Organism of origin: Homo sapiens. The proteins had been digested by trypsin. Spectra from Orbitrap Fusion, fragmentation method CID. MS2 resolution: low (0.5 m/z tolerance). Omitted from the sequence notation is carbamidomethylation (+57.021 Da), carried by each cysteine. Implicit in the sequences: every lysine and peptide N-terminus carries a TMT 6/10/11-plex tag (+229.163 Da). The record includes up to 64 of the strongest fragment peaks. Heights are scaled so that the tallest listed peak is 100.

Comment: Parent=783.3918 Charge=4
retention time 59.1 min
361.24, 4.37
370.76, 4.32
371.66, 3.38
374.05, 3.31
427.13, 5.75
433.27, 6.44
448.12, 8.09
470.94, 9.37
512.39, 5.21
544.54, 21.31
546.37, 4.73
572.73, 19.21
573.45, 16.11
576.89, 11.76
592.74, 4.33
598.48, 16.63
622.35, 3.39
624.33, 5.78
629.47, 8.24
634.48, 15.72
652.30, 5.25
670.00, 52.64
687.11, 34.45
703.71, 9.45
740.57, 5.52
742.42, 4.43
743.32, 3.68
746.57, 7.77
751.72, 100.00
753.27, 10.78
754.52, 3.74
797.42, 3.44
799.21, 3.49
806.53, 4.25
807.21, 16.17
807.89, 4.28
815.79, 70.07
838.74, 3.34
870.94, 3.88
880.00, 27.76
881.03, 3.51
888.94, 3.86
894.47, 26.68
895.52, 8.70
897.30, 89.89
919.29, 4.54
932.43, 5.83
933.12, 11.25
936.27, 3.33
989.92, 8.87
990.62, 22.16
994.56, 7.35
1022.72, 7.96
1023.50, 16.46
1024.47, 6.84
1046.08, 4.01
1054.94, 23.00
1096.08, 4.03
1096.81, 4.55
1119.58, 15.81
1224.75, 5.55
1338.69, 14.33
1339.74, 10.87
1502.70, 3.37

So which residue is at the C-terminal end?
Lysine [K].

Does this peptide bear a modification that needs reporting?
Negative.

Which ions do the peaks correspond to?
433.27 is y(2), 546.37 is y(3), 740.57 is y(5), 370.76 is y(5)^2, 470.94 is y(7)^2, 544.54 is y(8)^2, 572.73 is y(9)^2, 629.47 is y(10)^2, 687.11 is y(11)^2, 751.72 is y(12)^2, 897.30 is y(14)^2, 598.48 is y(14)^3, 932.43 is y(15)^2, 989.92 is y(16)^2, 1054.94 is y(17)^2, 703.71 is y(17)^3, 746.57 is y(18)^3, 361.24 is b(1), 448.12 is b(2), 652.30 is b(4), 894.47 is b(6), 1023.50 is b(7), 576.89 is b(8)^2, 1338.69 is b(10), 670.00 is b(10)^2, 880.00 is b(13)^2, 1022.72 is b(16)^2, 1096.08 is b(17)^2, 1224.75 is b(20)^2, 870.94 is b(13)-18^2, 624.33 is a(4), 634.48 is b(9)^2 or b(4)-18, 815.79 is y(13)^2 or b(12)^2, 895.52 is b(6)+i, 1024.47 is b(7)+i, 1339.74 is b(10)+i

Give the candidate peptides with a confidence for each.
MSFGEIEEDAYQEDLGFSLGHLGK
Conf.: 99%

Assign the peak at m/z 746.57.
m/z 746.57: y(18)^3, the last 18 residues (EEDAYQEDLGFSLGHLGK), charge 3+.

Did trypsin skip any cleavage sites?
No missed cleavages.